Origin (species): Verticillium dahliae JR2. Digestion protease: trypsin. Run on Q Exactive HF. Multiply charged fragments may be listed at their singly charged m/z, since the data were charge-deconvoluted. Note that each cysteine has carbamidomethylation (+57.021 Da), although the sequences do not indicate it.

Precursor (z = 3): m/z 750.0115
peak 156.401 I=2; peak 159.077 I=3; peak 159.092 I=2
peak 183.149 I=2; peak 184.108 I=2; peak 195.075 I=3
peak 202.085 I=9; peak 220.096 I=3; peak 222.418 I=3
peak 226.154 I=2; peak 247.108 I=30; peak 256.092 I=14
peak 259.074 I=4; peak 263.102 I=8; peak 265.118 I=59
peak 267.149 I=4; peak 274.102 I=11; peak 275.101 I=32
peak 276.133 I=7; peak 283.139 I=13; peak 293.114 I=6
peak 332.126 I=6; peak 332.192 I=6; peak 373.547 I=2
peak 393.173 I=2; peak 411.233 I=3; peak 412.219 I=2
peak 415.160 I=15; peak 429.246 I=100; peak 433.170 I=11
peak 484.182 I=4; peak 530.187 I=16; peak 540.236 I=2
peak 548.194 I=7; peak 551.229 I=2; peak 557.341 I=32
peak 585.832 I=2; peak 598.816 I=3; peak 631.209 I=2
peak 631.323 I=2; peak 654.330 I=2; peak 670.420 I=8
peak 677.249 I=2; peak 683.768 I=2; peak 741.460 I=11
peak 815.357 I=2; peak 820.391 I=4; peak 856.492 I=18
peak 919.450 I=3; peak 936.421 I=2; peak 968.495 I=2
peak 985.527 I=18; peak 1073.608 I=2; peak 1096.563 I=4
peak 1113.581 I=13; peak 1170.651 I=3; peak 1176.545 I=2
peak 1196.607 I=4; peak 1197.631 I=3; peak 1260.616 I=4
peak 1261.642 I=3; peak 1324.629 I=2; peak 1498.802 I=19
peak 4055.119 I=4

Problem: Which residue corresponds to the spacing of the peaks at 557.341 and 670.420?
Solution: Difference 113.079, in line with leucine or isoleucine (L/I) (residue mass 113.084).

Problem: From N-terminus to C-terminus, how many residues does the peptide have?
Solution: The peptide is 19 residues long.

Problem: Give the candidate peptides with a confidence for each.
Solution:
* EYGTDFFQM(+15.99)QEDAIKPGQK (confidence 99%)

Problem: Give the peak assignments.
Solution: int GT at 159.08, int KP at 226.15, int GTD-H2O at 256.09, int DF at 263.10, a2 at 265.12, int GTD at 274.10, b2-H2O at 275.10, int FQ at 276.13, int PGQ at 283.14, b2 at 293.11, b3-H2O at 332.13, y3 at 332.19, y4-H2O at 411.23, y4-NH3 at 412.22, y4 at 429.25, b4-H2O at 433.17, b5-H2O at 548.19, int FQM(+15.99)Q at 551.23, y5 at 557.34, y6 at 670.42, y7 at 741.46, y8 at 856.49, y9-NH3 at 968.50, y9 at 985.53, y10-NH3 at 1096.56, y10 at 1113.58, y11 at 1260.62

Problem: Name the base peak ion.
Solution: Peak m/z 429.246 -> y4: the last 4 residues (PGQK), charge 1+.

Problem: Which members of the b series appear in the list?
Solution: b2.

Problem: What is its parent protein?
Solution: adenine phosphoribosyltransferase (BJF96_g675, A0A2J8E926), residues 150 to 168 (not unique: other genes encoding it, 1).

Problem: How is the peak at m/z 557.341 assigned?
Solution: The ion observed at m/z 557.341 is y5. It represents the last 5 residues (KPGQK), charge 1+.